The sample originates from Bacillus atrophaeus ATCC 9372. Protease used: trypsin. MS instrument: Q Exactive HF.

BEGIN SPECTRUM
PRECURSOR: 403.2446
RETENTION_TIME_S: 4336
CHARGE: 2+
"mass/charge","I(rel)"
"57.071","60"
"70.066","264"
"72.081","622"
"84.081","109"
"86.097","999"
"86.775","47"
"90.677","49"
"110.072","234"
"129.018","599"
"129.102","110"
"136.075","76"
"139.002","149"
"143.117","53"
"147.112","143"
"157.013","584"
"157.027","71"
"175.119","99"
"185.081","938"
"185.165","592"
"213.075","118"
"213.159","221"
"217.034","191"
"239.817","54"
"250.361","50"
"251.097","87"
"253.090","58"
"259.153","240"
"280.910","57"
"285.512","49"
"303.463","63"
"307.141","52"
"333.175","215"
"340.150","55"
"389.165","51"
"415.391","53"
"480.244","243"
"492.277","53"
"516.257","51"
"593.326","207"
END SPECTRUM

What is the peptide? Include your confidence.
VLIFGEK
Match probability: 0.98

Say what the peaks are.
72.081 imm V, 84.081 imm K-NH3, 86.097 imm L/I, 129.102 y1-H2O, 147.112 y1, 185.165 a2, 213.159 b2, 333.175 y3, 480.244 y4, 593.326 y5

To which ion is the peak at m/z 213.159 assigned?
m/z 213.159 = b2; the first 2 residues (VL), charge 1+.

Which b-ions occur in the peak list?
b2.